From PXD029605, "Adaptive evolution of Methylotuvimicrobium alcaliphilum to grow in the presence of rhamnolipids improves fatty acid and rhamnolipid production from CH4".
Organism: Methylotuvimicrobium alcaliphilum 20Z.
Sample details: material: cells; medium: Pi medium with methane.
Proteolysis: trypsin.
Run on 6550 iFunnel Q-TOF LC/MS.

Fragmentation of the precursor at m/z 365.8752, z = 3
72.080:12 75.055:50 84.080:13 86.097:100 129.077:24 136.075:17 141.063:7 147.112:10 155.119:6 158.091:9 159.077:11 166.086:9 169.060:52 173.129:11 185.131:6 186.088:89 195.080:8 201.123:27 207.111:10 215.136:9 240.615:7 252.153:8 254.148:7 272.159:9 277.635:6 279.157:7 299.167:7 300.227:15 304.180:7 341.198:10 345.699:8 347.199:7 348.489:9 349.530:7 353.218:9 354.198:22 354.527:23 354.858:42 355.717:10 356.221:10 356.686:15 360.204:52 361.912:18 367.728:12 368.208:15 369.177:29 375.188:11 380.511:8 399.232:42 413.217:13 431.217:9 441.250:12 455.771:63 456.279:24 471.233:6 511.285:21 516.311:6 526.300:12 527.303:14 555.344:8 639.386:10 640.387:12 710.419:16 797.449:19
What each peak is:
  147.112 y1
  413.217 y3
  207.111 y3²⁺
  526.300 y4
  639.386 y5
  710.419 y6
  355.717 y6²⁺
  797.449 y7
  399.232 y7²⁺
  455.771 y8²⁺
  186.088 b2
  299.167 b3
  347.199 y6-NH3²⁺
  511.285 y9-NH3²⁺
  169.060 b2-NH3
  369.177 b4-NH3
  158.091 a2
  360.204 precursor-NH3³⁺
  159.077 internal-SA
  173.129 internal-LS-CO
  185.131 internal-AL
  201.123 internal-LS
  254.148 internal-LSA-H2O
  272.159 internal-LSA
  84.080 imm K-NH3
  86.097 imm L/I
Top hit: GQLSALLHEK, 99%
Modifications: none | Mass error: -4.2 ppm | Explained intensity: 57% | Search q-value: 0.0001 | Protein match: Large ribosomal subunit protein uL6 (rplF, G4STK3) | Taxon: Methylotuvimicrobium alcaliphilum